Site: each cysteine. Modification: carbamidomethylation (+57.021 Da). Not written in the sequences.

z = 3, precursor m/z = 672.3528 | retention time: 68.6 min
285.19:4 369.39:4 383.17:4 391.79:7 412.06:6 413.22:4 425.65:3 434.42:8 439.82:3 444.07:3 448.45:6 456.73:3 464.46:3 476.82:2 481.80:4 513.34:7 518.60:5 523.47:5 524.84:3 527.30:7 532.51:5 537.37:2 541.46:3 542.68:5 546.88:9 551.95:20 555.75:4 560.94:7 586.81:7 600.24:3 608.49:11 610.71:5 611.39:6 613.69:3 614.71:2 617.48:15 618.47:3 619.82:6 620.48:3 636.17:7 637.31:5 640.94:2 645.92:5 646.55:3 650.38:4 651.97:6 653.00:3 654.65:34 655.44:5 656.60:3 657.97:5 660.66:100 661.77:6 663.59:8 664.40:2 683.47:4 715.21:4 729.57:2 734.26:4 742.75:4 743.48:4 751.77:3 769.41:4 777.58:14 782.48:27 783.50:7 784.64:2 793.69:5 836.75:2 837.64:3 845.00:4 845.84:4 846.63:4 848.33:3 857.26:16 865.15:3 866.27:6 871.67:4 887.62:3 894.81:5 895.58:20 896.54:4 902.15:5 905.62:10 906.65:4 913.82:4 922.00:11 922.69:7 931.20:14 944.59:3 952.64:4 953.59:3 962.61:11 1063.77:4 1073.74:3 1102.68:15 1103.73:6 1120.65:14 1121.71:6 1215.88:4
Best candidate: FHNGINVIGTGQTYTSGIK[Label:13C(6)15N(2)]
Match probability: 0.99
Modifications: a heavy SILAC label on K19; Formula: C83[13C]6H139N23[15N]2O28; Calculated mass: 2014.0363 Da; Precursor error: +0.1 ppm; From protein: Cell division protein FtsA (ftsA, P63764); Position in protein: 24-42; Order not shown by the fragments: F1-H2, N3-N6, T13-Y14, T15-I18
Labelled peaks:
- 513.34: y5
- 777.58: y7
- 905.62: y8
- 962.61: y9
- 481.80: y9^2+
- 1120.65: y11
- 617.48: y12^2+
- 285.19: b2
- 683.47: b6
- 782.48: b7
- 895.58: b8
- 952.64: b9
- 931.20: b18^2+
- 1102.68: y11-18
- 551.95: y11-18^2+
- 608.49: y12-18^2+
- 857.26: y17-18^2+
- 546.88: b11-18^2+
- 922.00: b18-18^2+
- 783.50: b7 isotope
- 896.54: b8 isotope
- 906.65: y8 isotope
- 953.59: b9 isotope
- 1103.73: y11-18 isotope
- 1121.71: y11 isotope

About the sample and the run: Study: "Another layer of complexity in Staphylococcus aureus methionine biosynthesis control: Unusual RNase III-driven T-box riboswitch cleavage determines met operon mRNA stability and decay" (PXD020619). Organism: Staphylococcus aureus subsp. aureus str. Newman. The protease here was trypsin. The fragmentation method was CID. Expect fragment mass errors of up to 0.5 m/z.